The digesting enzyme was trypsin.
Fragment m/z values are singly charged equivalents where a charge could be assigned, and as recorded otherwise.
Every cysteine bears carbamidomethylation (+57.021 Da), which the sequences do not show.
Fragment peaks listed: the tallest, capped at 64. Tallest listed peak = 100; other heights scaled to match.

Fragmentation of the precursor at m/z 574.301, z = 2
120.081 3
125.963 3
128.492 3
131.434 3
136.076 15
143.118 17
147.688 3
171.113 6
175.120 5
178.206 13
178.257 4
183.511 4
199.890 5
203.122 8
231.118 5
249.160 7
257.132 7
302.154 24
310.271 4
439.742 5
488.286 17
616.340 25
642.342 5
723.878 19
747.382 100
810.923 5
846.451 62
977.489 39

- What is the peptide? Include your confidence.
  GLMVMQALER
Reliability: 0.99

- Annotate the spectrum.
  747.38  y6
846.45  y7
977.49  y8
616.34  y5
302.15  b3
488.29  y4
143.12  a2
203.12  internal-MV-CO
171.11  b2
175.12  y1
231.12  internal-MV

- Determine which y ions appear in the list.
  y1, y4, y5, y6, y7 and y8.

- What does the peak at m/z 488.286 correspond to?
  The peak at m/z 488.286 is the ion y4, which here means the last 4 residues (ALER), charge 1+.

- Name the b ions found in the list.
  b2 and b3.

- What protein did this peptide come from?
  Iron-sulfur protein NUBPL (LOC113494606, A0A7E5VKV1, Trichoplusia ni), residues 152 to 161.